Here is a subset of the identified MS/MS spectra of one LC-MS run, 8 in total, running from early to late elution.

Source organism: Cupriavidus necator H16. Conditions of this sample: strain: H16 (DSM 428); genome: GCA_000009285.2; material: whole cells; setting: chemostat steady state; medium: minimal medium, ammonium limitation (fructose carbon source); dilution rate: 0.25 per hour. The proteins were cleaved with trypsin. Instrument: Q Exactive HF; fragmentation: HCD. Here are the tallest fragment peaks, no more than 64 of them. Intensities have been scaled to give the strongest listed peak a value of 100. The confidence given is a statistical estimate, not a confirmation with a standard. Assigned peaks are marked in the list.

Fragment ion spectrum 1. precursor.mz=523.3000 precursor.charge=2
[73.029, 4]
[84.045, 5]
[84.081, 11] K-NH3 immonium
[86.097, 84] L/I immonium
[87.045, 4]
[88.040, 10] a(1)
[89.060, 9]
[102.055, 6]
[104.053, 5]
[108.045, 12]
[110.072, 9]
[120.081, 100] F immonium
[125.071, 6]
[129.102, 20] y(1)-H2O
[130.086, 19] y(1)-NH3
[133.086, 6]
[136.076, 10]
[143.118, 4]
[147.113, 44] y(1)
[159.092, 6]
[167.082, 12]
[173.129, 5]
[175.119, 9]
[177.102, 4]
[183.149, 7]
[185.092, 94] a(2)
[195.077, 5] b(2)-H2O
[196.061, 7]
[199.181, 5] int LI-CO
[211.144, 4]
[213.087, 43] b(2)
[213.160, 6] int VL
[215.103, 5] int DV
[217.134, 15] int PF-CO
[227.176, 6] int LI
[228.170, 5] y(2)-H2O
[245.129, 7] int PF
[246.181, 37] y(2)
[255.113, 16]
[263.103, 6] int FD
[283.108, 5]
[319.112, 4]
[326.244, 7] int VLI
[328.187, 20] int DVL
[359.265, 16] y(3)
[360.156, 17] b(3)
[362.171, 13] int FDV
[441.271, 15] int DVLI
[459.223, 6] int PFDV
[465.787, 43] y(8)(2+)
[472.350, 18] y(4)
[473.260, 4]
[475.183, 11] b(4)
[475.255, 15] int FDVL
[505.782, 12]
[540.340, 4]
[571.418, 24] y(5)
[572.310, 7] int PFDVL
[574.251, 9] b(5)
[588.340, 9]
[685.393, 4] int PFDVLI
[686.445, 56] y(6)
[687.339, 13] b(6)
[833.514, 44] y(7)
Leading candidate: DPFDVLIVK
Probability: 90%
Close rivals: DPFDVLLVK, probability 10%
I/L variants: identical fragment masses.

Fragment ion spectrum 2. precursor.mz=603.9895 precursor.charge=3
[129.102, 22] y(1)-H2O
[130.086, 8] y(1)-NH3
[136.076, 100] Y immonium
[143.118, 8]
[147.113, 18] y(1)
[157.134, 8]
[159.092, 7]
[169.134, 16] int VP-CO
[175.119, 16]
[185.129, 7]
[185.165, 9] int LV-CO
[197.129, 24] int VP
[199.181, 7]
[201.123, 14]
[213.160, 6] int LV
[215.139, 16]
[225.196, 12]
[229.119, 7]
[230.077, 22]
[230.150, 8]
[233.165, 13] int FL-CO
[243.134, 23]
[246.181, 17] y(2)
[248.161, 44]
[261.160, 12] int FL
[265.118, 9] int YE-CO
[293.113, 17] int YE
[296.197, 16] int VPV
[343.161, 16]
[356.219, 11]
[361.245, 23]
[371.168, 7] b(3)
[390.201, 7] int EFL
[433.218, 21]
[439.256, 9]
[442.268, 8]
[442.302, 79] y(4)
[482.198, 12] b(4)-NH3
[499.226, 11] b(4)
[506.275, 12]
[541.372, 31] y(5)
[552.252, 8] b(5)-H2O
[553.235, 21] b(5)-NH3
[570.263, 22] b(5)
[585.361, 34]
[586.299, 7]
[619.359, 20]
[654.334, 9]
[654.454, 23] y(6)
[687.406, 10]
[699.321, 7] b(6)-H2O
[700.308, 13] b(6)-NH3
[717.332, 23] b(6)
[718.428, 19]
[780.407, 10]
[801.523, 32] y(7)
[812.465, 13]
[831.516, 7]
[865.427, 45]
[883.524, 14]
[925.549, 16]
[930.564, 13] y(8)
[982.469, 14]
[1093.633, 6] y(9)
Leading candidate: QQNQAFYEFLVPVVK
Probability: 99%

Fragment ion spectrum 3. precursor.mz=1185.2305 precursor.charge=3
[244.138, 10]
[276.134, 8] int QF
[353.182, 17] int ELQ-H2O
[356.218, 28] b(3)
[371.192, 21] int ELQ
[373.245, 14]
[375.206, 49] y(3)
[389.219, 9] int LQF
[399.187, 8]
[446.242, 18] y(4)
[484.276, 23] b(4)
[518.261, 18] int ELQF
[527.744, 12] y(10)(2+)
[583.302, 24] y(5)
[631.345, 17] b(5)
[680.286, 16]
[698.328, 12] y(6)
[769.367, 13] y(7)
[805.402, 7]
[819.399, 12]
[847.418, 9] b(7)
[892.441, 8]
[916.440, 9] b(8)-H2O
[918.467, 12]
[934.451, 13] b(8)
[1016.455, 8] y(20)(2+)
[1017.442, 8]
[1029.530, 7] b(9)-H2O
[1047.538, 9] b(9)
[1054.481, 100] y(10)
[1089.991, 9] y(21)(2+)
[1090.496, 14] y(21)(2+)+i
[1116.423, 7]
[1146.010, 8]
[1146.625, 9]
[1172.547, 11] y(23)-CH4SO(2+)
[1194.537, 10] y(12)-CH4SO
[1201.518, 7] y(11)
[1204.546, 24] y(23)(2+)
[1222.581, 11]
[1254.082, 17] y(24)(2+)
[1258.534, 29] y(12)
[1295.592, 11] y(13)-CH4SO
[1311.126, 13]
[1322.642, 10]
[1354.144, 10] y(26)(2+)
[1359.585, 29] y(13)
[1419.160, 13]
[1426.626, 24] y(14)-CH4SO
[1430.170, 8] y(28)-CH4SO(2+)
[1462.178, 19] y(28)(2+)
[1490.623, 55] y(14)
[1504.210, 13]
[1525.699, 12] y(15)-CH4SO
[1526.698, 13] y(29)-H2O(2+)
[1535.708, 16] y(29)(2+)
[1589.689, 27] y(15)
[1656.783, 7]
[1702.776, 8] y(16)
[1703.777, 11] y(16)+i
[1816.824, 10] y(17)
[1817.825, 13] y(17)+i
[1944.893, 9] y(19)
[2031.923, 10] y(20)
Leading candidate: IELQFSESLVTQFSGANLVMTGM[Oxidation]PGMADHAPMK
Probability: 99%

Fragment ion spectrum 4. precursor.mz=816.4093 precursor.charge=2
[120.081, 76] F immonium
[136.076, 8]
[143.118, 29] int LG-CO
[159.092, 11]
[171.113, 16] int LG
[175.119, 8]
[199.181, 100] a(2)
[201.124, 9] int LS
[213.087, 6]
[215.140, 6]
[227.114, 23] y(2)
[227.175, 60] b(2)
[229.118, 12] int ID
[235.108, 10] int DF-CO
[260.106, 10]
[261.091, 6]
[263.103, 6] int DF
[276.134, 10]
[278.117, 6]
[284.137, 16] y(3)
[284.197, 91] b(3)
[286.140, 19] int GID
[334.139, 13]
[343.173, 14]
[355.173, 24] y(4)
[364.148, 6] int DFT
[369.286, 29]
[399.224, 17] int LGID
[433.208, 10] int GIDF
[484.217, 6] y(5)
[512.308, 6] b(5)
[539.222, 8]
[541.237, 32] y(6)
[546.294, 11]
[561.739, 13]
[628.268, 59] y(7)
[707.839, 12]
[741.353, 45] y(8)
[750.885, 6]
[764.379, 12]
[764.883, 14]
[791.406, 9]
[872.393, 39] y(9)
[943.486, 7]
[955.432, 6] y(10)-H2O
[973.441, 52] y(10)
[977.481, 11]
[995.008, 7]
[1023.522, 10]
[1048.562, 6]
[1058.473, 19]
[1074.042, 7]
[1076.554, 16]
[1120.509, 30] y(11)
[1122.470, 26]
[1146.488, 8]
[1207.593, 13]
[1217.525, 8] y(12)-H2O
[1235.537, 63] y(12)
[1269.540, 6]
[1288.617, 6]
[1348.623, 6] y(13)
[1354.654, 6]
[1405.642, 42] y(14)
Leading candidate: LLGIDFTMLSGEAGHA
Probability: 99%

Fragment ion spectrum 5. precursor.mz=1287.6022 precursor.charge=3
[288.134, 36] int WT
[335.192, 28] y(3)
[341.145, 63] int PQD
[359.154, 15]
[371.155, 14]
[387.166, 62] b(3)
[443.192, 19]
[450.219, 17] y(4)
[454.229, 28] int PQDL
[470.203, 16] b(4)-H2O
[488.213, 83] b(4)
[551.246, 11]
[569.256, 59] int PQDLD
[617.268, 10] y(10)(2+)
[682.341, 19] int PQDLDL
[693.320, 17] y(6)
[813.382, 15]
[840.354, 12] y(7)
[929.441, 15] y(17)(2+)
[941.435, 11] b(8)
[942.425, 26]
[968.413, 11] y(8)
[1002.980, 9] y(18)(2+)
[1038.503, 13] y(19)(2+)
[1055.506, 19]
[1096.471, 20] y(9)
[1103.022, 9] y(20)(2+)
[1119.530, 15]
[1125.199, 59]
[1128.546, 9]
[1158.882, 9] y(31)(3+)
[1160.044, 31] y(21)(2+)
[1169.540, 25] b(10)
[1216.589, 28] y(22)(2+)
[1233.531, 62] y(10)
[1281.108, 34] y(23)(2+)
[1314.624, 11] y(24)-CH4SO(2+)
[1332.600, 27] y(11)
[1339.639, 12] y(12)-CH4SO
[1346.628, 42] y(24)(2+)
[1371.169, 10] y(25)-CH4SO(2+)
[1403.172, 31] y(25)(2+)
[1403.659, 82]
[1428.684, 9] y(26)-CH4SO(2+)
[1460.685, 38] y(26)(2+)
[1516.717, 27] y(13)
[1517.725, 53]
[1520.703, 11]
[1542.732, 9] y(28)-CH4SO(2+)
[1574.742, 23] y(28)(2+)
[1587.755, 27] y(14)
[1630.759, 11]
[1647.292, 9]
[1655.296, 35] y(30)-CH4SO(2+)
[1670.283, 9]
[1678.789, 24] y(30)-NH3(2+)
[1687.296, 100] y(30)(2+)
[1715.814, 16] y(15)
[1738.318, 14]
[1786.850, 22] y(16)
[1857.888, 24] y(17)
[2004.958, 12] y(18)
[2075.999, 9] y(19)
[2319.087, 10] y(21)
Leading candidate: AEWTPQDLDLMEINEAFAAQALAVHQQM[Oxidation]GWDTSK
Probability: 99%

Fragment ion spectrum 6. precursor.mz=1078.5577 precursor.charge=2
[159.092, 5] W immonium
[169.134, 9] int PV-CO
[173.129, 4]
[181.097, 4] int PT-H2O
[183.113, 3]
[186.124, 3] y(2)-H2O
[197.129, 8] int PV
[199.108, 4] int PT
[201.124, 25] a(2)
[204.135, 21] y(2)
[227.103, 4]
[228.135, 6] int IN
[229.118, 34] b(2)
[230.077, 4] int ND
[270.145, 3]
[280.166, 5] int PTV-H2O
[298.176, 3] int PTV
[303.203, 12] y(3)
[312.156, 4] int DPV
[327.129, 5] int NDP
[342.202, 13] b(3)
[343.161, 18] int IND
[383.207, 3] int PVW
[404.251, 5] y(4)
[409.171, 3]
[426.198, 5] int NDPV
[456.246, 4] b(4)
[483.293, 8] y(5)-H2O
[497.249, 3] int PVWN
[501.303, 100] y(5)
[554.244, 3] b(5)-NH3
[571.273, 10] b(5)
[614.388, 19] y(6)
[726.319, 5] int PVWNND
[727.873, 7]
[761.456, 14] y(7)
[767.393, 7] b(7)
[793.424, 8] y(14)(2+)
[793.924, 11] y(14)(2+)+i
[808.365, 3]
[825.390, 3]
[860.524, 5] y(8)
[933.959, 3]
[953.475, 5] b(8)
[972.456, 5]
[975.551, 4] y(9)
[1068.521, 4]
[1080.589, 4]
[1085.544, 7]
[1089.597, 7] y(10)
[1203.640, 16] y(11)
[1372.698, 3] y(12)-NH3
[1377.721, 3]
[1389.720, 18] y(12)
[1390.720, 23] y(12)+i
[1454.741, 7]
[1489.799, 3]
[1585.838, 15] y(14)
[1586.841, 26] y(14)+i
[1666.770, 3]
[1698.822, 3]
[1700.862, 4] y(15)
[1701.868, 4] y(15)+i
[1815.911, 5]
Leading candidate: DLINDPVWNNDVFLPTVGK
Probability: 99%

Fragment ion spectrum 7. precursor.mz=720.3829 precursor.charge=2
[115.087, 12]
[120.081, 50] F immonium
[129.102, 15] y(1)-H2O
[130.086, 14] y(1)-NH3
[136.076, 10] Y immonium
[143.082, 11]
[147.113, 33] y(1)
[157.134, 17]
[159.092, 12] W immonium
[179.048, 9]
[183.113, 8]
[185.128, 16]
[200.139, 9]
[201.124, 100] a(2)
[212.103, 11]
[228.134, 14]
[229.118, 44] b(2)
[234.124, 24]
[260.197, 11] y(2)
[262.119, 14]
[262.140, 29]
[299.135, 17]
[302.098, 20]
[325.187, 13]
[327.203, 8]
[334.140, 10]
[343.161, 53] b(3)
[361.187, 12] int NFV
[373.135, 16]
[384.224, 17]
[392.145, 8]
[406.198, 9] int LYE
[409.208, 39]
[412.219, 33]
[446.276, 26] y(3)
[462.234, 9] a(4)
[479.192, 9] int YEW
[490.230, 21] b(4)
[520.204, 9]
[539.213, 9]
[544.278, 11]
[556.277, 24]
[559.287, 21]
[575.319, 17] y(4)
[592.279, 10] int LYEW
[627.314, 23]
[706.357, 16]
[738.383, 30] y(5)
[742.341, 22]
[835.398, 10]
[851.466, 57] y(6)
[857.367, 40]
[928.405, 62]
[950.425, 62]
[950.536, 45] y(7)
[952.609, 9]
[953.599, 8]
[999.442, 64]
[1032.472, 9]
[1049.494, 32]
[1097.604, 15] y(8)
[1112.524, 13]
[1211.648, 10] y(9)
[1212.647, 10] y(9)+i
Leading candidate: DLNFVLYEWLK
Probability: 99%
Likely also present: SPNIFFEDVLAADDAFFDK, charge 3, m/z 721.01; its peaks: 262.140 = y(2) | 299.135 = b(3) | 409.208 = y(3) | 412.219 = b(4) | 556.277 = y(4) | 559.287 = b(5) | 627.314 = y(5) | 706.357 = b(6) | 742.341 = y(6) | 835.398 = b(7) | 857.367 = y(7) | 928.405 = y(8) | 950.425 = b(8) | 999.442 = y(9) | 1049.494 = b(9) | 1112.524 = y(10)

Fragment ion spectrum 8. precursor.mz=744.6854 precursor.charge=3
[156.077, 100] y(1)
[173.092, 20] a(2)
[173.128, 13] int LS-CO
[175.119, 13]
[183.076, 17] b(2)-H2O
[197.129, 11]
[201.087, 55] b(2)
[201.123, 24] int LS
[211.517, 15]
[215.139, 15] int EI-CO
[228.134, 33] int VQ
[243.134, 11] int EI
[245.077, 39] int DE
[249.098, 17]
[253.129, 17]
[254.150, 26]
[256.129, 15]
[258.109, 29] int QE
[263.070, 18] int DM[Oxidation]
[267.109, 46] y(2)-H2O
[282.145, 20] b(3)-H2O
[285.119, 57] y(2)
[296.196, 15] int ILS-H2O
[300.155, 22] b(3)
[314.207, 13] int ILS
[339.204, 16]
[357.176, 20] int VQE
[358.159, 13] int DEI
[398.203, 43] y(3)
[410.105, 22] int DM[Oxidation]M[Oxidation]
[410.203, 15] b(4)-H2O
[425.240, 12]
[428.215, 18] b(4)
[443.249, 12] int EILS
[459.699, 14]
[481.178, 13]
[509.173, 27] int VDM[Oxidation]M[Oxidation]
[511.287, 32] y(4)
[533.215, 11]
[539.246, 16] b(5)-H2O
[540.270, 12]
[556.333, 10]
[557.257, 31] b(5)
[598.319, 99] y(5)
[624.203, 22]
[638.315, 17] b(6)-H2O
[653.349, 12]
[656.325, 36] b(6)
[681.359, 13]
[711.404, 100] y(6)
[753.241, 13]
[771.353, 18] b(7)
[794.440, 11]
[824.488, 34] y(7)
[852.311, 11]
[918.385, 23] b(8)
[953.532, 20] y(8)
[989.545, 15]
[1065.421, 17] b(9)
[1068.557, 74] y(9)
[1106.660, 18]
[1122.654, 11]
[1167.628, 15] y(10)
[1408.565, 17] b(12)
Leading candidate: EAVQEVDM[Oxidation]M[Oxidation]VDEILSLIEH
Probability: 99%